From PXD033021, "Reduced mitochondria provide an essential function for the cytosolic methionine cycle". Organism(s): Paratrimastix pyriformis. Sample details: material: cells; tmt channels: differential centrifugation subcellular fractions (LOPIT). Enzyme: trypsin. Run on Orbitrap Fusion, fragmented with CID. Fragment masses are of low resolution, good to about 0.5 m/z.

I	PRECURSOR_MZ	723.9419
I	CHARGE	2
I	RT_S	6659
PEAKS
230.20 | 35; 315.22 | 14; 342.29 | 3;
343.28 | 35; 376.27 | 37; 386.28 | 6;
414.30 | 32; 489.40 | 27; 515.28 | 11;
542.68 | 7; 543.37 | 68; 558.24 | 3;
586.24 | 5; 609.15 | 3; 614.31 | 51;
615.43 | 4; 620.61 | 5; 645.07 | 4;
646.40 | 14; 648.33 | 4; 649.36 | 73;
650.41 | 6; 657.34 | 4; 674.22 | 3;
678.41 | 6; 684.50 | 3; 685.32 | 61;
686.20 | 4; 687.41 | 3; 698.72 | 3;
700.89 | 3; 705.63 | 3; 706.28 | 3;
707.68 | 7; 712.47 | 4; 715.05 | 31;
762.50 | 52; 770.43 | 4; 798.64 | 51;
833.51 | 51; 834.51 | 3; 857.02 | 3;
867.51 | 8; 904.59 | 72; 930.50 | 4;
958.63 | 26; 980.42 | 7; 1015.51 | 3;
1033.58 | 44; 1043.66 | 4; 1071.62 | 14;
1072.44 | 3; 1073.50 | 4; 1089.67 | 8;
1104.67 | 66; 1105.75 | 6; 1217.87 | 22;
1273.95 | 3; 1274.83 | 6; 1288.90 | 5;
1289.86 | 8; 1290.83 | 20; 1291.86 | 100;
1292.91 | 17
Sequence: [+229.1629]-LAEAALC[+57.0215]LK[+229.1629] - near certain, 99%
Precursor mass error: +0.7 ppm
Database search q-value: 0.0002
Species: Paratrimastix pyriformis
Residues whose order the peaks leave open: none
Annotated peaks: 649.36 -> y3; 904.59 -> y6; 543.37 -> b3; 1104.67 -> y8; 685.32 -> b5; 762.50 -> y4; 614.31 -> b4; 798.64 -> b6; 833.51 -> y5; 1033.58 -> y7; 376.27 -> y1; 343.28 -> b1; 414.30 -> b2; 715.05 -> precursor-H2O++; 489.40 -> y2; 958.63 -> b7; 1071.62 -> b8; 315.22 -> a1; 515.28 -> a3; 650.41 -> y3 isotope; 386.28 -> a2; 1105.75 -> y8 isotope; 930.50 -> a7; 686.20 -> b5 isotope; 615.43 -> b4 isotope; 1043.66 -> a8; 1072.44 -> b8 isotope; 834.51 -> y5 isotope; 1015.51 -> y7-H2O